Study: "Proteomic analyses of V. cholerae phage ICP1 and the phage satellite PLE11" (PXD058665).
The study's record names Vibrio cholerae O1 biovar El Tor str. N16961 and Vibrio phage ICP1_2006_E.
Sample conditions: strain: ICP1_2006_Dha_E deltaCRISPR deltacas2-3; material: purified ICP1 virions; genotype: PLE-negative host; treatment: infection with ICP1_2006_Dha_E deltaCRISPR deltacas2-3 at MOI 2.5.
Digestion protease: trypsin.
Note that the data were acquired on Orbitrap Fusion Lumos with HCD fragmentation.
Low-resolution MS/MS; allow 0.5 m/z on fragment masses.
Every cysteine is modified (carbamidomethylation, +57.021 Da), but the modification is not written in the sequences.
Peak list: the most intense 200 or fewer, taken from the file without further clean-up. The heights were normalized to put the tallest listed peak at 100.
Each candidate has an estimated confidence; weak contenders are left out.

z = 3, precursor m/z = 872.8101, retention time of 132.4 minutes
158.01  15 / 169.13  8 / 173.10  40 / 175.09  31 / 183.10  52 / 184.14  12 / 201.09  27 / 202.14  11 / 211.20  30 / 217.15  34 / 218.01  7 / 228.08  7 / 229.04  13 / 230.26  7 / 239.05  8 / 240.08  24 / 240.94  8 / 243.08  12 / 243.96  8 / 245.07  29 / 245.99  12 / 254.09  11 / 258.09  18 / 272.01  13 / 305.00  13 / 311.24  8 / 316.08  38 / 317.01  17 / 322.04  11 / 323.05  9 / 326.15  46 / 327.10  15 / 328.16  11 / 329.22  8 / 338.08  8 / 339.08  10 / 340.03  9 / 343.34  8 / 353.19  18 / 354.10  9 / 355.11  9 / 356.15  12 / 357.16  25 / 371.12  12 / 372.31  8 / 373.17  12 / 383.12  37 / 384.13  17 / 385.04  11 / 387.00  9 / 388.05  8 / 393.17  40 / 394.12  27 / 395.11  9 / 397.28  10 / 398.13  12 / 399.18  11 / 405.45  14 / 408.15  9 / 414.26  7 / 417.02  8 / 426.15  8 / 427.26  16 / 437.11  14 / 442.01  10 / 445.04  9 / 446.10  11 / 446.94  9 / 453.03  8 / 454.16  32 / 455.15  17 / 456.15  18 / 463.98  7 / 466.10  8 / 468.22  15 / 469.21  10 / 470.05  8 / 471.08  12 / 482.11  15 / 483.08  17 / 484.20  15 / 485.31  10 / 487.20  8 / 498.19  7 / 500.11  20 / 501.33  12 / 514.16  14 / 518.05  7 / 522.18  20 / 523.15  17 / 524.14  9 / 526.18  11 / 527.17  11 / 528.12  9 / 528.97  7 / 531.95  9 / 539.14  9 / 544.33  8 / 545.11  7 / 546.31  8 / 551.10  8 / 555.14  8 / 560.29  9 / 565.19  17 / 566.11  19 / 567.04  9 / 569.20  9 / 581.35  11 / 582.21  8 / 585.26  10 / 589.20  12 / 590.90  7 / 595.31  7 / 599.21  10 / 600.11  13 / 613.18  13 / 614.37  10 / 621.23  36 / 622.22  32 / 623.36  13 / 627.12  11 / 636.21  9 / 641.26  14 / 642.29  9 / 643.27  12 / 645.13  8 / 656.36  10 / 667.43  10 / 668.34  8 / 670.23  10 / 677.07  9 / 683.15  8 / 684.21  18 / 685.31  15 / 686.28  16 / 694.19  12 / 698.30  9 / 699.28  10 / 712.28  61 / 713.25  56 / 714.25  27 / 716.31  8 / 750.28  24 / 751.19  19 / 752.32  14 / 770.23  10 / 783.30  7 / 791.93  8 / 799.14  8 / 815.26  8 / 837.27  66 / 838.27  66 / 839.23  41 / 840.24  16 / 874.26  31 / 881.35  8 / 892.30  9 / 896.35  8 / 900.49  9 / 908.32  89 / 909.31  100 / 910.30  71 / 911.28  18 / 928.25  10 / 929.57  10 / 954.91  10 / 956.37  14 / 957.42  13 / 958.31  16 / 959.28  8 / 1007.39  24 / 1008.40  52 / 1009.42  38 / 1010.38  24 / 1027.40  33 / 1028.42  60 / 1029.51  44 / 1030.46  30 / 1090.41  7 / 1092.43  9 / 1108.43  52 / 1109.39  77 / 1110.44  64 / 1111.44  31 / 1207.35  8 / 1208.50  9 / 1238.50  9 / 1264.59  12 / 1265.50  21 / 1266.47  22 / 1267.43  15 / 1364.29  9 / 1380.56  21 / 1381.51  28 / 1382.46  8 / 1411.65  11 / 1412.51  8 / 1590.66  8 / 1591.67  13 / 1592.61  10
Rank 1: KEIIEVPFAPLDGVTVASEVEAFR, secure, 99%
Theoretical neutral mass: 2615.3847 Da
Mass error: +9.1 ppm
Bond coverage: 17 of 23
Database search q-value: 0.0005
Measured neutral mass: 2615.408 Da
Peak labels:
908.32 y8
837.27 y7
712.28 b6
1108.43 y10
393.17 y3
621.23 y5
1027.40 b9
175.09 y1
750.28 y6
1007.39 y9
522.18 y4
258.09 b2
158.01 y1-NH3
956.37 b8
514.16 b9 2+
613.18 b5
305.00 y2-NH3
371.12 b3
1264.59 y12
322.04 y2
466.10 b4-H2O
311.24 y5 2+
1090.41 y10-H2O